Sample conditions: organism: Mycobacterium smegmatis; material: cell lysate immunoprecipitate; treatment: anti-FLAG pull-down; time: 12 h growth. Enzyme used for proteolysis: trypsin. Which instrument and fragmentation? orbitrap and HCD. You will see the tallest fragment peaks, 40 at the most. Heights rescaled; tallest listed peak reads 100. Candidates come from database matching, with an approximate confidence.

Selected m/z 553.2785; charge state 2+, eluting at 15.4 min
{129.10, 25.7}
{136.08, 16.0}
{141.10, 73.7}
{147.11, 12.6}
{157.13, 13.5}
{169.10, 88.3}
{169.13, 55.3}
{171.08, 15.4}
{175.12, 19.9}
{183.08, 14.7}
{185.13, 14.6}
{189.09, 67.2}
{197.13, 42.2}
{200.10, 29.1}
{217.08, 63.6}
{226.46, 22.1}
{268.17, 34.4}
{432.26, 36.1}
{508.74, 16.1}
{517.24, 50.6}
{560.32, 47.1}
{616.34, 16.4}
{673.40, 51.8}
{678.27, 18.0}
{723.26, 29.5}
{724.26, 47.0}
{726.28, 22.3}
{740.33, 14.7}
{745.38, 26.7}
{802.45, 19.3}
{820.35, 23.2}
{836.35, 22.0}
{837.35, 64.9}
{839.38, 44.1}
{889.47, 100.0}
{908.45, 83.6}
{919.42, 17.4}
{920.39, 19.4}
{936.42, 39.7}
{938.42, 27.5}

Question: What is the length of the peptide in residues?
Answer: The peptide is 10 residues long.

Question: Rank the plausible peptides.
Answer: SESELQSAVR [confident]

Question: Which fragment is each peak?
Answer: y1 (175.12), y4 (432.26), y5 (560.32), y6 (673.40), y8 (889.47), b2 (217.08), a2 (189.09)

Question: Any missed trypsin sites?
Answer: The peptide contains none.